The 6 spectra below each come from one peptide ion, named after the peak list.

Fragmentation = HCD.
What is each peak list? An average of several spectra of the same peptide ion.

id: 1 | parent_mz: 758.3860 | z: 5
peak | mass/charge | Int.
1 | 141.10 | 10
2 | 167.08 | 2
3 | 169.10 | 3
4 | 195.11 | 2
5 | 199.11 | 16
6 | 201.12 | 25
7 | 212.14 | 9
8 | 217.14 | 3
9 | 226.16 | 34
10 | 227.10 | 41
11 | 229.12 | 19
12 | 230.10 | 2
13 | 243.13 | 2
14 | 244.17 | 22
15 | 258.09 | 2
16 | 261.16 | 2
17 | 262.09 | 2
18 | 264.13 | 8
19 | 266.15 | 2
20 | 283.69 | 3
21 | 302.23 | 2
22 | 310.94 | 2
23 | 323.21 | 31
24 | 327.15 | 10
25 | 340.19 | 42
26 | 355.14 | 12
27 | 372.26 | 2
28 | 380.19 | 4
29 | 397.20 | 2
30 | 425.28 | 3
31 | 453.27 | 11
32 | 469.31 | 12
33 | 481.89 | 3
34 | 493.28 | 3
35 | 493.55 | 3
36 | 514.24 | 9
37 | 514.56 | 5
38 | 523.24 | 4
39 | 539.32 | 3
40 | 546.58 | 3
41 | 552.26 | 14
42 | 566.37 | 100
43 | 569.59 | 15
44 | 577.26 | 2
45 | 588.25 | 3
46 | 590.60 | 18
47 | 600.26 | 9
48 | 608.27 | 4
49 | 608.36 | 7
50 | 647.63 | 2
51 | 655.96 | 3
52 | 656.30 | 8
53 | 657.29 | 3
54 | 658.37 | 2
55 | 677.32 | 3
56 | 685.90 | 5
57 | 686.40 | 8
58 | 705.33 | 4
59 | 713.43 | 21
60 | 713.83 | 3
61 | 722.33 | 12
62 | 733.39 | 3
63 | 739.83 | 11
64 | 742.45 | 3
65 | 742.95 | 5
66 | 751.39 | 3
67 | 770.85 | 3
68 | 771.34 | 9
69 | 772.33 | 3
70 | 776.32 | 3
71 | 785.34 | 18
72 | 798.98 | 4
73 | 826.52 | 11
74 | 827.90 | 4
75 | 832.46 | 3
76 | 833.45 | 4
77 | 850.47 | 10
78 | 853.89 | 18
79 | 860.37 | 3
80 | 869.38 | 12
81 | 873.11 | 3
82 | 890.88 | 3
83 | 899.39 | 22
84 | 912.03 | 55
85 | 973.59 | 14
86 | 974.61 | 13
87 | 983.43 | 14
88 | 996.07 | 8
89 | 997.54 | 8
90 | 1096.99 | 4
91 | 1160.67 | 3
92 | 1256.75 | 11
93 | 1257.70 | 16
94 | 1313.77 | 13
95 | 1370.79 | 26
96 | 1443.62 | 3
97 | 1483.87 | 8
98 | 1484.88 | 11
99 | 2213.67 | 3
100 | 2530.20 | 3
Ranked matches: {"VEPKSC(+57.02)DKTHTC(+57.02)PPC(+57.02)PAPELLGGPSVFLFPPKPK": 0.99}
Elemental formula: C171H267N43O48S3; Order not shown by the fragments: V1-E2, P3-C12, P16-A17, P18-E19, P24-V26, P33-K34
Interpreted peaks: 566.37: y5, 912.03: y17(2+), 340.19: internal PEL, 227.10: internal EP, 226.16: y2-H2O, 323.21: internal PPK, 1370.79: y13, 201.12: a2, 899.39: b15(2+), 244.17: y2, 713.43: y6, 229.12: b2, 199.11: internal EP-CO, 973.59: y8, 983.43: b17(2+), 974.61: y8 isotope, 1313.77: y12, 355.14: internal C(+57.02)PP, 722.33: b12(2+), 469.31: y4, 1256.75: y11, 1484.88: y14 isotope, 453.27: internal PELL, 826.52: y7, 141.10: internal PA-CO, 514.24: b13(3+), 1483.87: y14, 996.07: y19(2+), 608.36: y17(3+), 742.95: y14(2+) isotope, 514.56: b13(3+) isotope, 685.90: y13(2+), 798.98: y15(2+), 523.24: internal PPC(+57.02)PA, 655.96: b17(3+), 588.25: internal PKSC(+57.02)D, 283.69: y5(2+), 770.85: b13(2+), 169.10: internal PA, 890.88: b15-NH3(2+), 481.89: b12(3+), 742.45: y14(2+), 1443.62: b12, 546.58: b14(3+), 372.26: y3, 230.10: internal C(+57.02)P-CO, 261.16: internal FL, 195.11: internal PP, 262.09: internal TC(+57.02), 243.13: internal EL, 258.09: internal C(+57.02)P, 266.15: internal PAP

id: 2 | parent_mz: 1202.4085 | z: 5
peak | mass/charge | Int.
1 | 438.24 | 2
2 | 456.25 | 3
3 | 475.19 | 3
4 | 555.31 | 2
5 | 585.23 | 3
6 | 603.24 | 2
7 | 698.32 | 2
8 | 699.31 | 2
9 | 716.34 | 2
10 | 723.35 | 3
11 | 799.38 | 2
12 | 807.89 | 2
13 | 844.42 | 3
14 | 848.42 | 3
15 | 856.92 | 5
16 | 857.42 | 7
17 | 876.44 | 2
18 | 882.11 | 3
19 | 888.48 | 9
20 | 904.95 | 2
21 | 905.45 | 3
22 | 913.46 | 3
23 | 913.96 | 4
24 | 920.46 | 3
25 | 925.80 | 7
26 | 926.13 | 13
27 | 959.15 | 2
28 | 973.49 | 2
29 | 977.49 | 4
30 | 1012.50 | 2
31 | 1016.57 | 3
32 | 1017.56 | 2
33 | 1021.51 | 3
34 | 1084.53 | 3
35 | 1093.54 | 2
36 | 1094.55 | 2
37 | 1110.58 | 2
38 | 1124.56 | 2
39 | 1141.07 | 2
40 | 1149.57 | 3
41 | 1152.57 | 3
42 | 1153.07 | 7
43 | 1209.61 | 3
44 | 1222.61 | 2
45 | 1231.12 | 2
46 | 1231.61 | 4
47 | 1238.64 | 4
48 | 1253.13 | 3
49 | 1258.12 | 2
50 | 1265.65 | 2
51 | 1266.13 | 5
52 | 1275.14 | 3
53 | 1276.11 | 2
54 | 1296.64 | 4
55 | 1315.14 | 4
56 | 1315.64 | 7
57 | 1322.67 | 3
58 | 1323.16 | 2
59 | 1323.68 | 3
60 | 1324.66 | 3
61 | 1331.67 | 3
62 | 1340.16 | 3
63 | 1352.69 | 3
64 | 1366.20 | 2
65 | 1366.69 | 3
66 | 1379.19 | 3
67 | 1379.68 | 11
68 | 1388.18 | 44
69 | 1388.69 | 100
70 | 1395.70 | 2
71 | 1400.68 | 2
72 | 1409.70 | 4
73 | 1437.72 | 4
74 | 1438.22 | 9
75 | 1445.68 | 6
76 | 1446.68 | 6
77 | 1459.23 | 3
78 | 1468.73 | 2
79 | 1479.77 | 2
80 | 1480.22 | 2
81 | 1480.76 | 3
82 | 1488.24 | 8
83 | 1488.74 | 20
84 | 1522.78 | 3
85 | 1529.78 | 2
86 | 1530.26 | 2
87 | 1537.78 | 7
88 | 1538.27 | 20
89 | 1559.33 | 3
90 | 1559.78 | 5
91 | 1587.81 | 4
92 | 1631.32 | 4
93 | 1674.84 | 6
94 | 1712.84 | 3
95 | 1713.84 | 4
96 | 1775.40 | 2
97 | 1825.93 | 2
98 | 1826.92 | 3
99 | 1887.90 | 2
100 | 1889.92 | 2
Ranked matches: {"SWNSGALTSGVHTFPAVLQSSGLYSLSSVVTVPSSSLGTQTYIC(+57.02)NVNHKPSNTKVDK": 0.90}
Elemental formula: C263H416N72O87S; Order not shown by the fragments: S1-S4, G5-L7, T8-F14, P15-V17, S20-L23, S25-V29, P33-L37, G38-C44, V46-H48, P50-K57
Interpreted peaks: 1388.69: y25(2+) isotope, 1388.18: y25(2+), 1488.74: y27(2+) isotope, 1538.27: y28(2+) isotope, 926.13: y25(3+) isotope, 1379.68: y25-NH3(2+), 1438.22: y26(2+) isotope, 888.48: y8, 1488.24: y27(2+), 1537.78: y28(2+), 925.80: y25(3+), 857.42: b17(2+) isotope, 1153.07: y20(2+) isotope, 1446.68: b14 isotope, 1445.68: b14, 856.92: b17(2+), 1266.13: b25-NH3(2+), 1437.72: y26(2+), 913.96: b18(2+) isotope, 1231.61: b24(2+) isotope, 1713.84: b17 isotope, 977.49: b19(2+), 1409.70: b28-NH3(2+), 456.25: y12(3+), 1379.19: y25-H2O(2+), 723.35: b14(2+), 1149.57: b23(2+), 1152.57: y20(2+), 1712.84: b17, 913.46: b18(2+), 905.45: b18-NH3(2+) isotope, 1480.76: y13, 1826.92: b18 isotope, 1459.23: b29-NH3(2+), 848.42: b17-NH3(2+), 1084.53: b22-NH3(2+), 1322.67: b26-NH3(2+), 1016.57: y9, 475.19: b4, 585.23: b6-H2O, 1141.07: b23-NH3(2+), 1017.56: y9 isotope, 698.32: b7-H2O, 1825.93: b18, 1323.16: b26-NH3(2+) isotope, 1012.50: b20-NH3(2+), 1231.12: b24(2+), 799.38: b8-H2O, 699.31: b7-NH3, 904.95: b18-NH3(2+), 716.34: b7, 1222.61: b24-NH3(2+)

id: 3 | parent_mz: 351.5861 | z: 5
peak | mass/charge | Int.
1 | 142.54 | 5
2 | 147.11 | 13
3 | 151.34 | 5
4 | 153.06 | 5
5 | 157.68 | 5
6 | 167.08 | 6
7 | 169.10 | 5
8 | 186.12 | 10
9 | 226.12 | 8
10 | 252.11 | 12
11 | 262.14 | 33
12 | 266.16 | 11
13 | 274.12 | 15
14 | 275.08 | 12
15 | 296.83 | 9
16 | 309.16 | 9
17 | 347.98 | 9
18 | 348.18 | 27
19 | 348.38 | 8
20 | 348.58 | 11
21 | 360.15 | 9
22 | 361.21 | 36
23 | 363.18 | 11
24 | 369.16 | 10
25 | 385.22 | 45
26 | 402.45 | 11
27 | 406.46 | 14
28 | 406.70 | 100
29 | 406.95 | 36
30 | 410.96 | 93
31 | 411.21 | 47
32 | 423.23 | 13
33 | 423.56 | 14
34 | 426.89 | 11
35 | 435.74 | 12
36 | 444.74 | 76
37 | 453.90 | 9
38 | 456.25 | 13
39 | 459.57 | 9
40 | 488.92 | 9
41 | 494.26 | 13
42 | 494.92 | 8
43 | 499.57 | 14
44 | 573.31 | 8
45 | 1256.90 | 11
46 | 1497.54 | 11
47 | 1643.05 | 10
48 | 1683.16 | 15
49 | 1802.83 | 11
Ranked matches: {"IC(+57.02)NVNHKPSNTKVDK": 0.99}
Elemental formula: C73H124N24O24S; Order not shown by the fragments: I1-C2, H6-K7, P8-K12
Interpreted peaks: 444.74: y8(2+), 385.22: y10(3+), 361.21: y3, 262.14: y2, 348.18: precursor-NH3(5+), 274.12: b2, 423.56: y11(3+) isotope, 456.25: y12(3+), 147.11: y1, 423.23: y11(3+), 494.26: y13(3+), 435.74: y8-H2O(2+), 348.58: precursor-NH3(5+) 2nd isotope, 296.83: y8(3+), 347.98: precursor-H2O(5+), 348.38: precursor-NH3(5+) isotope

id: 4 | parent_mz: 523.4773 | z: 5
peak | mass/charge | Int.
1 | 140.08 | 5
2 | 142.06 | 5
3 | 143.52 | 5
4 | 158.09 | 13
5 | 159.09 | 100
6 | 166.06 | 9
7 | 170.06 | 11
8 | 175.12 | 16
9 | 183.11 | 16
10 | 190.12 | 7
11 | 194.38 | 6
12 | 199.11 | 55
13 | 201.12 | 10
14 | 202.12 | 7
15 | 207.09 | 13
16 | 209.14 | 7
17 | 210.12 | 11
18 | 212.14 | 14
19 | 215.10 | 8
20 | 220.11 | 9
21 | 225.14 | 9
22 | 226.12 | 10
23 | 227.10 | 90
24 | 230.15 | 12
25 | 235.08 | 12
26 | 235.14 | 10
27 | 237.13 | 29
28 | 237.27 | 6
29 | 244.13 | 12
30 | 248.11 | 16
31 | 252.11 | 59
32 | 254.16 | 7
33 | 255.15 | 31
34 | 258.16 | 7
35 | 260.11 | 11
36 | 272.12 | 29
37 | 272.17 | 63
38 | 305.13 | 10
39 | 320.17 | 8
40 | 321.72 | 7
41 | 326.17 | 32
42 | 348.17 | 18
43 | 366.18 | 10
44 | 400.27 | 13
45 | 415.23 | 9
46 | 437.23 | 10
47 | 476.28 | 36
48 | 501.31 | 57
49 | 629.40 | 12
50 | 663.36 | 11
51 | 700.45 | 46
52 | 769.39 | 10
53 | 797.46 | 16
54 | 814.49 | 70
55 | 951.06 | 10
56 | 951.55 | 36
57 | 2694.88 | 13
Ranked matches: {"PEVKFNWYVDGVEVHNAKTKPR": 0.90}
Elemental formula: C120H181N33O33; Order not shown by the fragments: P1-E2, K4-V14
Interpreted peaks: 159.09: W immonium, 227.10: b2, 814.49: y7, 272.17: y2, 252.11: internal HN, 501.31: y4, 199.11: a2, 700.45: y6, 476.28: y8(2+), 951.55: y8, 326.17: b3, 255.15: y2-NH3, 237.13: internal VH, 272.12: internal VDG, 348.17: internal EVH-H2O, 175.12: y1, 797.46: y7-NH3, 212.14: internal KT-H2O, 158.09: y1-NH3, 400.27: y3, 629.40: y5, 230.15: internal KT, 437.23: b4-NH3, 366.18: internal EVH, 415.23: internal NAKT, 215.10: internal VD, 254.16: y2-H2O, 209.14: internal VH-CO

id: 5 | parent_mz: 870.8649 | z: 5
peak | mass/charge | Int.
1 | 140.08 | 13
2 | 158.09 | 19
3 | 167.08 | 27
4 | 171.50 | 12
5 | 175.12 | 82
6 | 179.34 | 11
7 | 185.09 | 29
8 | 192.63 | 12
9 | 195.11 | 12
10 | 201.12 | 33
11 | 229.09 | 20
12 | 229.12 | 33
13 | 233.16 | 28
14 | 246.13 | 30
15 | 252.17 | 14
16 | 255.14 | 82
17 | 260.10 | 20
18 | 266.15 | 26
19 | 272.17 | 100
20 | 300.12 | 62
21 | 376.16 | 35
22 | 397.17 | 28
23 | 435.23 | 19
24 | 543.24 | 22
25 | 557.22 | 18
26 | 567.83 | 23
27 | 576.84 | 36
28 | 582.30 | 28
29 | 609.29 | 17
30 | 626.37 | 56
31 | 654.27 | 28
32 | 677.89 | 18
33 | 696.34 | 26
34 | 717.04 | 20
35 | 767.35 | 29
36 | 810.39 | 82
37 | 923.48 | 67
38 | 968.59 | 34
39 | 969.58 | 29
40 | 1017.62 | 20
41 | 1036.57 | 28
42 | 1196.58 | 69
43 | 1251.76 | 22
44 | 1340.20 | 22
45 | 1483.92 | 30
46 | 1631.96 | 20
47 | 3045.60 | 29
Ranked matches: {"VEIKRTVAAPSVFIFPPSDEQLKSGTASVVC(+57.02)LLNNFYPR": 0.90}
Elemental formula: C198H313N51O57S; Order not shown by the fragments: V1-E2, I3-A9, P10-S11, F13-V30
Interpreted peaks: 272.17: y2, 175.12: y1, 255.14: y2-NH3, 810.39: y6, 1196.58: y9, 923.48: y7, 300.12: internal PSD, 576.84: b11(2+), 376.16: internal NNF, 968.59: b9, 201.12: a2, 229.12: b2, 969.58: b9 isotope, 185.09: internal PS, 397.17: y6-NH3(2+), 654.27: internal PPSDEQ, 1036.57: y8, 582.30: y4, 167.08: internal PS-H2O, 696.34: y5, 567.83: b11-H2O(2+), 1340.20: b25-H2O(2+), 1251.76: b12, 229.09: internal NN, 260.10: internal VC(+57.02), 435.23: y3, 158.09: y1-NH3, 557.22: internal PSDEQ, 195.11: internal PP

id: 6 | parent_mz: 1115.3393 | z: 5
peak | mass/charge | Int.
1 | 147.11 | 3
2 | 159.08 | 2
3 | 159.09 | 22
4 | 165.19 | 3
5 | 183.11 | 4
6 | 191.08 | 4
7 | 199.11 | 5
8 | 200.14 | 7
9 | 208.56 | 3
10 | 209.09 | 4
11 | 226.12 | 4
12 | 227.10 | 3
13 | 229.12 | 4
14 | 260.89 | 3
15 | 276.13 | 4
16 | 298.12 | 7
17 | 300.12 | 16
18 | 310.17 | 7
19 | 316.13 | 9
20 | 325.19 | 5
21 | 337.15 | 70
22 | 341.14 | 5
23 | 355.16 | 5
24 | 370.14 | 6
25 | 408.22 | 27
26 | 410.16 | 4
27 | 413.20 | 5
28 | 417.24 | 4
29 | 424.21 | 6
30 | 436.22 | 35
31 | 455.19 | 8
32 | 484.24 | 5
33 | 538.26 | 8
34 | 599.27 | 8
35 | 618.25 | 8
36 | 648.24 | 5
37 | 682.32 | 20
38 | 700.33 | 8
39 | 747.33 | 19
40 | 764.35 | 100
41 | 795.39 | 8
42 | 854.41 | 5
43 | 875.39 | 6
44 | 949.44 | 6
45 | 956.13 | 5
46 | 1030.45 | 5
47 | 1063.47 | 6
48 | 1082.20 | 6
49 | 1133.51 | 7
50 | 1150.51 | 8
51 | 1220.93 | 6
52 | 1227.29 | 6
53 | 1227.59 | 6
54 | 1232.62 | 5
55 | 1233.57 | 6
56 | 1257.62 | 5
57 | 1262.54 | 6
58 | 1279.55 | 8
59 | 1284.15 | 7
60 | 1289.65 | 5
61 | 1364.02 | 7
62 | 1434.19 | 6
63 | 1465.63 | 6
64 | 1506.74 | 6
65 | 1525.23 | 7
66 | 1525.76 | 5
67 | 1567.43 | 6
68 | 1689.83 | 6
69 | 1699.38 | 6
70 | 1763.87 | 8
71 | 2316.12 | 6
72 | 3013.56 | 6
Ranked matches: {"EPQVYTLPPSREEMTKNQVSLTC(+57.02)LVKGFYPSDIAVEWESNGQPENNYK": 0.90}
Elemental formula: C246H375N63O81S2; Order not shown by the fragments: E1-P2, V4-D32, I33-E36, G41-Q42, P43-E44
Interpreted peaks: 764.35: y6, 337.15: b3-H2O, 436.22: b4-H2O, 159.09: W immonium, 747.33: y6-NH3, 300.12: internal PSD, 316.13: internal EW, 1279.55: y11, 1150.51: y10, 700.33: b6-H2O, 538.26: y4, 599.27: b5-H2O, 455.19: internal PENN, 618.25: internal PENNY, 310.17: y2, 298.12: internal EW-H2O, 1434.19: y25-NH3(2+), 949.44: y8, 1063.47: y9, 1689.83: b29-H2O(2+), 875.39: y7-NH3, 1506.74: b26-NH3(2+), 424.21: y3, 1465.63: y12, 355.16: b3, 413.20: internal PSDI, 341.14: internal PEN, 1232.62: b32(3+), 484.24: internal PSDIA, 199.11: a2, 325.19: internal PQV, 226.12: internal PQ, 209.09: b2-H2O, 229.12: internal DI, 147.11: y1, 227.10: b2